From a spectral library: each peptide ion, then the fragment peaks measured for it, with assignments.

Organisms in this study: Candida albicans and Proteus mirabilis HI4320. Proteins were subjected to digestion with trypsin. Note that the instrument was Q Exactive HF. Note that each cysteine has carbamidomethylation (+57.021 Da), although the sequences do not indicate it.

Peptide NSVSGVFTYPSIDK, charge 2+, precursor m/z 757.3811
120.081	35 imm(F)
129.102	32 y1-H2O
136.076	30 imm(Y)
143.117	9
146.798	8
147.113	21 y1
157.061	9
157.730	9
172.184	10
174.087	20 a2
175.119	18
185.092	9 internal PS
187.107	12 internal SV
201.124	11 internal SI
202.082	30 b2
221.128	14 internal FT-CO
226.118	10
249.124	12 internal FT
256.130	10
262.142	12 y2
279.135	12
283.140	20 b3-H2O
284.122	12 b3-NH3
298.172	10
301.153	16 b3
327.548	11
375.224	10 y3
413.201	26 internal PSID
559.309	100 y5
578.281	10
722.370	15 y6
740.973	13
934.172	9
970.492	12 y8
P(correct): 0.99

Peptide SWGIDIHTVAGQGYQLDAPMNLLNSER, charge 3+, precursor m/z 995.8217
120.081	20
129.102	12
130.066	22
132.080	18
136.076	79 imm(Y)
139.787	10
153.102	13
159.091	20 imm(W)
175.119	47 y1
187.087	17
192.116	11
193.097	12
197.127	15
201.124	13 internal TV
201.550	11
211.143	18
225.123	13
229.099	16 internal PM
242.150	16 internal QL
246.124	47 a2
274.118	32 b2
292.129	18 internal YQ
302.841	31
331.140	30 b3
343.145	18 internal PMN
349.151	11 internal QGY
357.176	12 internal QLD
381.175	12
391.194	13 y3
392.903	11
398.202	16
456.231	11 internal PMNL
488.215	11 y4-NH3
505.238	23 y4
618.324	35 y5
619.320	12
637.327	20
791.374	13 b7-H2O
809.385	13 b7
845.443	28 y7
910.442	18 b8
976.488	11 y8
978.492	11
1073.540	100 y9
1144.568	36 y10
1145.586	22
1259.601	36 y11
1323.615	15
1372.698	21 y12
1373.688	22
2391.956	17
P(correct): 0.99

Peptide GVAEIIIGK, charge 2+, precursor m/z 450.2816
120.081	8
129.102	100 a2
130.086	9 y1-NH3
132.081	5
136.076	5
147.113	10 y1
155.081	2
157.097	21 b2
159.092	6
170.060	7
173.092	11 internal AE-CO
173.128	6
174.707	3
175.119	4
183.113	3
186.123	6 y2-H2O
187.108	3 y2-NH3
199.181	12 internal II-CO
201.087	24 internal AE
204.134	31 y2
215.138	3 internal EI-CO
218.929	3
227.175	7 internal II
243.134	6 internal EI
286.178	3
314.171	33 internal AEI
317.219	25 y3
382.992	3
399.260	3
427.254	11 internal AEII
430.303	9 y4
543.389	6 y5
672.430	4 y6
743.461	6 y7
747.327	3
P(correct): 0.99

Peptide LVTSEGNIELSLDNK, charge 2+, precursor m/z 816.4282
120.081	9
129.103	33 y1-H2O
130.087	8 y1-NH3
136.076	6
147.112	13 y1
161.093	9 internal TS-CO
171.077	17 internal TS-H2O
173.129	10 internal VT-CO
175.119	8
185.165	100 a2
189.087	14 internal TS
201.123	19 internal VT
213.159	48 b2
217.083	7 internal SE
226.119	11
228.135	6 internal NI
244.130	10 y2-NH3
261.156	27 y2
267.110	7
296.194	10 b3-H2O
300.118	11
314.207	11 b3
376.183	16 y3
414.200	8 internal EGNI
456.206	10
489.269	10 y4
576.297	31 y5
653.345	7
686.867	7
689.377	20 y6
800.414	10 y7-H2O
818.419	19 y7
1102.568	8 y10
1318.644	8 y12
1420.718	7
P(correct): 0.99

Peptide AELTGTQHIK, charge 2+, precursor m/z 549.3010
120.082	8
129.103	36 y1-H2O
130.086	32 y1-NH3
136.062	77
136.075	17
138.066	6
142.123	6
147.113	32 y1
147.125	6
152.057	29
155.082	24
158.093	7
173.092	100 a2
173.128	10
175.119	32
178.134	12
187.144	10
193.637	6
196.636	6
197.128	7
201.087	83 b2
204.135	15
209.104	12
215.140	21
223.155	45
227.102	11
249.100	11
251.150	25
260.197	14 y2
261.156	15
266.125	16
274.188	15
278.114	6
332.193	20
342.124	7
345.224	11
397.256	26 y3
398.270	6
424.195	17 internal GTQH
451.994	6
473.282	16
497.247	8
509.285	7
525.242	21
537.277	11
541.224	7
610.333	19
638.326	29
683.378	27 y6
767.416	9
784.429	32 y7
897.515	13 y8
P(correct): 0.99